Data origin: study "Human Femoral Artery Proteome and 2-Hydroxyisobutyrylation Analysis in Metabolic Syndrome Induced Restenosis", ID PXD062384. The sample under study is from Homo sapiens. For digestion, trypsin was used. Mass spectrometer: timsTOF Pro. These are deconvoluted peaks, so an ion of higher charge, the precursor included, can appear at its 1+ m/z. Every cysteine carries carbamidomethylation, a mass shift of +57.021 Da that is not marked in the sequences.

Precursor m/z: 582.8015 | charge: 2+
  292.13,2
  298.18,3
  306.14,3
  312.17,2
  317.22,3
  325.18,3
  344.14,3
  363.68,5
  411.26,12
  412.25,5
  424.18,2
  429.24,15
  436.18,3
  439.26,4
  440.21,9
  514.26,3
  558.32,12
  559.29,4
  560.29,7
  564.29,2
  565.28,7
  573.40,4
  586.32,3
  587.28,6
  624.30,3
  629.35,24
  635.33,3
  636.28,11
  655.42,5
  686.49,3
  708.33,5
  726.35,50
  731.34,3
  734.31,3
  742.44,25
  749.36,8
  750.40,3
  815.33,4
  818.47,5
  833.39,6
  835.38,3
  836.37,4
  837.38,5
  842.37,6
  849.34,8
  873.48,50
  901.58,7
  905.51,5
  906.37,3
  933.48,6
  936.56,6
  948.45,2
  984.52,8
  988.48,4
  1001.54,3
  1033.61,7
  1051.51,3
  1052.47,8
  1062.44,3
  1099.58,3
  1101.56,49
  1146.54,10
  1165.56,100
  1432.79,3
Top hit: YQMLAFVHR
Confidence in the match: 99%
Runners-up: none close
Modified residues: none
Chemical formula: C54H81N15O12S
Theoretical neutral mass: 1163.5910 Da
Mass error: -2.2 ppm
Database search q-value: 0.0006
Protein: ARF GTPase-activating protein GIT2 (GIT2, Q14161)
Residues: 111-119
Protein's organism: Homo sapiens
Precursor neutral mass: 1163.588 Da
Order not fixed by the main ion series: F6-V7, H8-R9
Peak labels:
* 292.13 = b2
* 312.17 = y2
* 558.32 = y4
* 629.35 = y5
* 742.44 = y6
* 873.48 = y7
* 984.52 = y8-NH3
* 1001.54 = y8